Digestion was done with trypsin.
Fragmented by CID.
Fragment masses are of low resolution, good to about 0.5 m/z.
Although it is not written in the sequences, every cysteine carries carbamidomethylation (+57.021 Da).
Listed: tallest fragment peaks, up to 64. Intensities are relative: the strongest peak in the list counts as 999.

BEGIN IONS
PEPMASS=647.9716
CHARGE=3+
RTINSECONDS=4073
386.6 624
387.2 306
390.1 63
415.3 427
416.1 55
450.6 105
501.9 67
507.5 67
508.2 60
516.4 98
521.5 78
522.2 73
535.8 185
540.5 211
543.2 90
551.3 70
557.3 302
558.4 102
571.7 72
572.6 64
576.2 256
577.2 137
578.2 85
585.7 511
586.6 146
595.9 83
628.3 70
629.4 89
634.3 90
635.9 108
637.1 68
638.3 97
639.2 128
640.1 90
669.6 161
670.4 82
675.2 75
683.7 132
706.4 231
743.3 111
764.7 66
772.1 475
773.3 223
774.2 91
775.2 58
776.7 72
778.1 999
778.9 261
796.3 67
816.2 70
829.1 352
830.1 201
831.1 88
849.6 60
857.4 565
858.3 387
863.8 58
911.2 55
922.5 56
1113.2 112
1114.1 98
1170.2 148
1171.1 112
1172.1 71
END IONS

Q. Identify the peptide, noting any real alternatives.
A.
* VEWMHIDMAGPVWNEK, probability 99%

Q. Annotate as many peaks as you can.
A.
y6++ 386.6
y3 390.1
y7++ or b3 415.3
y8++ 450.6
y9++ 516.4
b8++ 521.5
b9++ 557.3
y4 576.2
b10++ 585.7
b11++ 634.3
y5 675.2
b12++ 683.7
y6 772.1
y6 isotope 773.3
b13++ 776.7
b6-H2O 778.1
b6 796.3
y7 829.1
y7 isotope 830.1
y14++ 857.4
b7 911.2
b9 1113.2
b9 isotope 1114.1
b10 1170.2
b10 isotope 1171.1

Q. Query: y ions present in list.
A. y3, y4, y5, y6, y7, y8, y9 and y14.

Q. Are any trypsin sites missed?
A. No.

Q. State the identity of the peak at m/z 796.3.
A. The peak at m/z 796.3 is assigned to b6, which represents the first 6 residues (VEWMHI), charge 1+.

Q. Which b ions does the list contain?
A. b6, b7, b8, b9, b10, b11, b12 and b13.